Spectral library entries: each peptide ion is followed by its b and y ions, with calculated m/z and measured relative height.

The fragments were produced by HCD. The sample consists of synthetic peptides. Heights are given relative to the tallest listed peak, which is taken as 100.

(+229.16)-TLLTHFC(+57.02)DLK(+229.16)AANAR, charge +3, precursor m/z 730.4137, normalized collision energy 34
175.119 96 y1
246.156 13 y2
331.218 59 b1
360.199 9 y3
398.250 18 b5++
430.269 11 y6++
431.236 21 y4
444.302 81 b2
471.784 7 b6++
486.811 94 y7++
502.273 28 y5
544.325 8 y8++
557.386 78 b3
609.313 24 b8++
624.340 13 y9++
658.434 100 b4
697.874 70 y10++
766.404 43 y11++
795.493 29 b5
816.928 38 y12++
844.484 14 b10++
873.470 28 y13++
915.521 12 b12++
930.012 23 y14++
972.615 41 y7
1008.061 36 b14++
1087.642 23 y8
1217.619 28 b8
1247.673 41 y9
1394.741 40 y10
1531.800 12 y11
1632.848 16 y12

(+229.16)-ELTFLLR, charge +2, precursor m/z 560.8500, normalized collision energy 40
175.119 100 y1
288.203 6 y2
359.213 22 b1
401.287 2 y3
472.297 9 b2
548.355 2 y4
573.345 23 b3
649.403 4 y5
720.413 26 b4
762.487 8 y6
833.497 15 b5
946.581 3 b6

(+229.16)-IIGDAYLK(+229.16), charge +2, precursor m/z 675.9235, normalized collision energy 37
343.254 100 b1
376.276 60 y1
456.338 32 b2
489.360 34 y2
513.360 10 b3
628.387 77 b4
652.423 26 y3
699.424 32 b5
723.460 67 y4
838.487 11 y5
862.487 34 b6
895.509 41 y6
975.571 19 b7
1008.593 54 y7

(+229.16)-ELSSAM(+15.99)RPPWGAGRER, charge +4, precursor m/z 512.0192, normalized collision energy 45
175.119 77 y1
230.635 1 y3++
259.146 3 y4++
294.664 4 y5++
304.162 13 y2
310.163 2 y8+++
323.175 9 y6++
342.514 7 y9+++
359.213 100 b1
394.548 6 y10+++
416.215 19 y7++
460.263 3 y3
464.741 65 y8++
472.297 56 b2
510.771 5 b7++
513.267 47 y9++
517.284 4 y4
559.329 43 b3
581.305 2 b14+++
588.321 6 y5
591.318 4 y10++
624.319 15 b15+++
645.343 23 y6
646.361 49 b4
717.398 27 b5
729.374 2 b11++
831.422 15 y7
871.454 2 b14++
928.475 13 y8
1025.528 13 y9

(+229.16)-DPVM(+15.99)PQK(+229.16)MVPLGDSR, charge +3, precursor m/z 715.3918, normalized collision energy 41
175.119 13 y1
262.151 100 y2
345.197 67 b1
434.199 2 y4
442.250 9 b2
541.318 21 b3
547.283 1 y5
616.355 3 y9++
635.865 2 b7++
644.336 27 y6
680.384 2 y10++
688.354 5 b4
701.385 4 b8++
728.911 18 y11++
743.405 9 y7
750.920 2 b9++
874.445 11 y8
900.489 2 y14++
1231.703 2 y9
1456.814 7 y11

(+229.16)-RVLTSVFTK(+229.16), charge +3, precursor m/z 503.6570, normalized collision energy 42
193.639 17 b1++
243.174 4 b2++
299.716 5 b3++
350.239 11 b4++
362.234 2 y4++
376.276 65 y1
386.271 12 b1
393.755 39 b5++
443.290 15 b6++
477.323 100 y2
485.340 3 b2
516.824 8 b7++
567.348 2 b8++
598.424 3 b3
624.392 66 y3
699.471 4 b4
723.460 8 y4
786.503 16 b5
810.492 5 y5
885.572 10 b6
911.540 2 y6
1032.640 3 b7
1133.688 1 b8

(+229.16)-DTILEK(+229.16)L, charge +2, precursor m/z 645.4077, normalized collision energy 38
132.102 1 y1
345.197 100 b1
446.245 78 b2
489.360 76 y2
559.329 88 b3
579.860 56 b6++
618.402 57 y3
672.413 59 b4
731.486 67 y4
801.456 54 b5
844.570 20 y5
945.618 38 y6

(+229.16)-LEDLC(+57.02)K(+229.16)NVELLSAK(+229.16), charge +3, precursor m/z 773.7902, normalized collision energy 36
343.254 26 b1
376.276 36 y1
447.313 29 y2
472.297 22 b2
534.345 68 y3
587.324 75 b3
609.352 18 b6++
647.429 47 y4
666.373 61 b7++
700.408 12 b4
715.908 39 b8++
730.466 10 y9++
760.513 42 y5
780.429 100 b9++
810.481 15 y10++
836.971 56 b10++
860.439 11 b5
867.023 55 y11++
889.556 41 y6
893.513 37 b11++
924.537 16 y12++
937.029 17 b12++
972.547 6 b13++
988.624 15 y7
989.058 26 y13++
1102.667 14 y8
1331.739 4 b7
1430.808 2 b8
1559.850 4 b9
1672.934 3 b10
1786.018 3 b11

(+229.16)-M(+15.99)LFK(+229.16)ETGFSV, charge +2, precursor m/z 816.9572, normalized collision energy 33
205.118 14 y2
352.187 3 y3
377.206 40 b1
490.290 21 b2
510.256 3 y5
562.333 34 b5++
612.857 33 b6++
628.858 3 y9++
637.358 10 b3
641.367 38 b7++
714.902 100 b8++
758.418 66 b9++
996.556 21 y7
1123.659 4 b5
1143.625 25 y8
1256.709 28 y9

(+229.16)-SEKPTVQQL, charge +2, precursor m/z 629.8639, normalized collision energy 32
132.102 6 y1
260.160 21 y2
386.724 3 b5++
388.219 9 y3
436.258 21 b6++
500.287 29 b7++
564.317 19 b8++
574.340 100 b3
671.393 2 b4
685.388 14 y6
772.440 29 b5
871.509 50 b6
999.567 38 b7

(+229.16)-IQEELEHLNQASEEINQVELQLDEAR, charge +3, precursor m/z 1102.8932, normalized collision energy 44
175.119 21 y1
246.156 21 y2
343.254 19 b1
375.199 26 y3
471.313 18 b2
490.226 5 y4
554.795 29 b7++
600.355 24 b3
603.310 5 y5
611.337 4 b8++
668.359 9 b9++
729.398 75 b4
732.388 5 b10++
767.907 4 b11++
842.482 47 b5
844.452 12 y7
971.525 100 b6
973.495 15 y8
1072.563 7 y9
1108.584 8 b7
1200.622 3 y10
1314.665 5 y11
1335.711 2 b9
1427.749 4 y12
1556.792 2 y13